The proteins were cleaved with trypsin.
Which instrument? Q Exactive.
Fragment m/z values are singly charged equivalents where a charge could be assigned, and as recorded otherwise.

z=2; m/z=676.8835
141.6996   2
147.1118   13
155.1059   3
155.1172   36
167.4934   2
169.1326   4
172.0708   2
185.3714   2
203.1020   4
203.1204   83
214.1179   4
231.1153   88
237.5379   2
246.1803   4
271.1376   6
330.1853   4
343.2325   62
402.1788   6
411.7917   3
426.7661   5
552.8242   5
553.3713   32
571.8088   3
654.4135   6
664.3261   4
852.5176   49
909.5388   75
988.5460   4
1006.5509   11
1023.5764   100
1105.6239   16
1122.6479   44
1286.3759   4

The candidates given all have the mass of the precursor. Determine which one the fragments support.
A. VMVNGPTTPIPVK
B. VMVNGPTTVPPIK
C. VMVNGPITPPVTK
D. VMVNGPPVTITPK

VMVNGPTTPIPVK, choice A. How many b and y ions does each candidate match? 12 for A, 10 for B, 10 for C and 8 for D.

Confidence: secure
Assignments:
- y(1), 147.1118
- int(NG), 172.0708
- int(TT), 203.1020
- a(2), 203.1204
- int(VN), 214.1179
- b(2), 231.1153
- y(2), 246.1803
- int(VNG), 271.1376
- b(3), 330.1853
- y(3), 343.2325
- int(MVNG), 402.1788
- y(8)++, 426.7661
- y(11)-H2O++, 552.8242
- y(5), 553.3713
- y(6), 654.4135
- y(8), 852.5176
- y(9), 909.5388
- y(10)-NH3, 1006.5509
- y(10), 1023.5764
- y(11)-NH3, 1105.6239
- y(11), 1122.6479